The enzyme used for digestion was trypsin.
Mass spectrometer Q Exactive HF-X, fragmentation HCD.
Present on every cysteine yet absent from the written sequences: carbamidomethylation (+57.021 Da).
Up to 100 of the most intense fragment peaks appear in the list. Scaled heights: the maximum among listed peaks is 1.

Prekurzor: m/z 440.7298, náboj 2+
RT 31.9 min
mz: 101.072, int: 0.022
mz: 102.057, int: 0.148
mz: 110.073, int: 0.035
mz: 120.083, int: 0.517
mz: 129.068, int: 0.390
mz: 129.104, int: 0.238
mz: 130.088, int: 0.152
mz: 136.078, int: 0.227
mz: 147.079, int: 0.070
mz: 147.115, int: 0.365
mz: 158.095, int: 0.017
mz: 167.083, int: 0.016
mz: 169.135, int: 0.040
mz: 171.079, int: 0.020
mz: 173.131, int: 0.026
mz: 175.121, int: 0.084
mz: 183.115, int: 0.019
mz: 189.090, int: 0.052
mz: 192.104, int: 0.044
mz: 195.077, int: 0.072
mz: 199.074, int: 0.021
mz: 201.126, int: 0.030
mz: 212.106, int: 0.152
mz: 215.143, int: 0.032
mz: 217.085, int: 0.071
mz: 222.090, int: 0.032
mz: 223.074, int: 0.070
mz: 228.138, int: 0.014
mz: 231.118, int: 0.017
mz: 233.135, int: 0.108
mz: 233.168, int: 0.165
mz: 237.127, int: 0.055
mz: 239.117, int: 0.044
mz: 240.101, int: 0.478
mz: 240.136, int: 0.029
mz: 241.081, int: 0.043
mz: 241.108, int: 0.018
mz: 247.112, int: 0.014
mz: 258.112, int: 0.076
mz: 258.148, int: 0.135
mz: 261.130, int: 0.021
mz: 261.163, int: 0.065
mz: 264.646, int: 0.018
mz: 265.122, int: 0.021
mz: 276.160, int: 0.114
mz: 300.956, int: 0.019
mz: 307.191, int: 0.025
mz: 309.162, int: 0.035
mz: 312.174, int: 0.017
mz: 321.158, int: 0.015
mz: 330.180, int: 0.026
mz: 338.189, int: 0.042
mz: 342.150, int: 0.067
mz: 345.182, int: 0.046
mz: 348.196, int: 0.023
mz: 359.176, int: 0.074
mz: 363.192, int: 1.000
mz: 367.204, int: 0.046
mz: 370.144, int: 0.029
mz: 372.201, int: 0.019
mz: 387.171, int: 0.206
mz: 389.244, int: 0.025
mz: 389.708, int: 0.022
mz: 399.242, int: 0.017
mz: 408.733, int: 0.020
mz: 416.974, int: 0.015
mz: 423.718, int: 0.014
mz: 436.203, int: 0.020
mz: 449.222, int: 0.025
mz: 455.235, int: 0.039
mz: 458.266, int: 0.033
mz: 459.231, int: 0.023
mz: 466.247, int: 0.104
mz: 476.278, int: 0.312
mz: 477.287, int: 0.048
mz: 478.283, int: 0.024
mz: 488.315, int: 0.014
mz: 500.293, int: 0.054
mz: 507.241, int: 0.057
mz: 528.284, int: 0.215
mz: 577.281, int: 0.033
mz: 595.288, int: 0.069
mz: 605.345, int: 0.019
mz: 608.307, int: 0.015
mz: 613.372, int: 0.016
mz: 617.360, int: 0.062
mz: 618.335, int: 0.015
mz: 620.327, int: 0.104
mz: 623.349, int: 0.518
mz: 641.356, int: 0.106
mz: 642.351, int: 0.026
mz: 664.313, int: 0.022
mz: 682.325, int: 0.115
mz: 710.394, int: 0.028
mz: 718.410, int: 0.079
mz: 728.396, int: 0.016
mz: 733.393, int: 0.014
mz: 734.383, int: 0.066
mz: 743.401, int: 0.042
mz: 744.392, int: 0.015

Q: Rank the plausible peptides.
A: EQFISEK
Estimated confidence: almost certain, 99%
Other possibilities: n/a

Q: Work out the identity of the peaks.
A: y3 at 363.192 | y5 at 623.349 | immonium F at 120.083 | b2-H2O at 240.101 | y1 at 147.115 | y4 at 476.278 | y1-H2O at 129.104 | b3-H2O at 387.171 | FI-CO internal at 233.168 | y1-NH3 at 130.088 | a1 at 102.057 | y2-H2O at 258.148 | y2 at 276.160 | b2 at 258.112 | SE internal at 217.085 | y6-NH3 at 734.383 | FI internal at 261.163 | SE-CO internal at 189.090 | y6-H2O++ at 367.204 | y3-H2O at 345.182 | y4-H2O at 458.266 | IS internal at 201.126 | IS-CO internal at 173.131 | FIS internal at 348.196 | immonium Q at 101.072 | SE-H2O internal at 199.074 | IS-H2O internal at 183.115 | y6-H2O at 733.393
Apparently also in the isolation window: LREEISEQYR [z=3] - y1 at 175.121 | y2 at 338.189 | b3 at 399.242 | y3 at 466.247 | b4 at 528.284 | y4 at 595.288 | y5 at 682.325